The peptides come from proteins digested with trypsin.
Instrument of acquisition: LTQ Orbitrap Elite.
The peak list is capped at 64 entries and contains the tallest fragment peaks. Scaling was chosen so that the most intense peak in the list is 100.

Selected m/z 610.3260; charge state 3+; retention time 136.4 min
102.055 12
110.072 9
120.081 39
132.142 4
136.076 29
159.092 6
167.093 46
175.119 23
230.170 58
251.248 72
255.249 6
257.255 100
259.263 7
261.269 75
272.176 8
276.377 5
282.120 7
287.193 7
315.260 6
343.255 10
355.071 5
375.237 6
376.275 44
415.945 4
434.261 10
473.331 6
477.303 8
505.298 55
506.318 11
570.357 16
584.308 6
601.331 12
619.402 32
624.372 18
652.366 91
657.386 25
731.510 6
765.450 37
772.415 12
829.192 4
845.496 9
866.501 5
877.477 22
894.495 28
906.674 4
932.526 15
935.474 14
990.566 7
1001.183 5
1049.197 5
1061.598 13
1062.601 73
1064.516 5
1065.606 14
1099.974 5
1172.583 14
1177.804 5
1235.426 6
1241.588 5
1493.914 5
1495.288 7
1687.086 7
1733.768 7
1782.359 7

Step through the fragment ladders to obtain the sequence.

With m/z 610.3260 and charge 3+, the precursor has a neutral mass of 1827.956 Da.

y ladder, starting at 19.018 for water plus a proton, read from the C-terminus:
y1 376.275: +357.257 = K(+229.16)
y2 570.357: +194.082 = H(+57.02)
y3 657.386: +87.029 = S
y4 772.415: +115.029 = D
y5 935.474: +163.059 = Y
y6 1064.516: +129.042 = E
Subtracting the last y ion from MH+: 764.45 = an unread stretch

b ladder, read from the N-terminal end, beginning with a proton (1.007):
b1 287.193: +286.186 = G with the terminal +229.16
b2 434.261: +147.068 = F
b3 505.298: +71.037 = A
b4 652.366: +147.068 = F
b5 765.450: +113.084 = L/I
b6 894.495: +129.045 = E
b8 1172.583: +278.088 = a gap (could be D + Y, or M + M(+15.99), in either order)
Spacing between the final b ion and MH+ minus water: 638.37 = an unread stretch

The peptide in the match is (tmt)-GFAFLEYDSH(cam)K(tmt), at 1827.956 Da by calculation. The mass differences alone cannot distinguish L from I.

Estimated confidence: fairly confident
Peaks accounted for:
102.055	E immonium
110.072	H immonium
120.081	F immonium
136.076	Y immonium
230.170	tag ion
287.193	b1
376.275	y1
434.261	b2
477.303	a3
505.298	b3
570.357	y2
624.372	a4
652.366	b4
657.386	y3
765.450	b5
772.415	y4
866.501	a6
894.495	b6
935.474	y5
1064.516	y6
1172.583	b8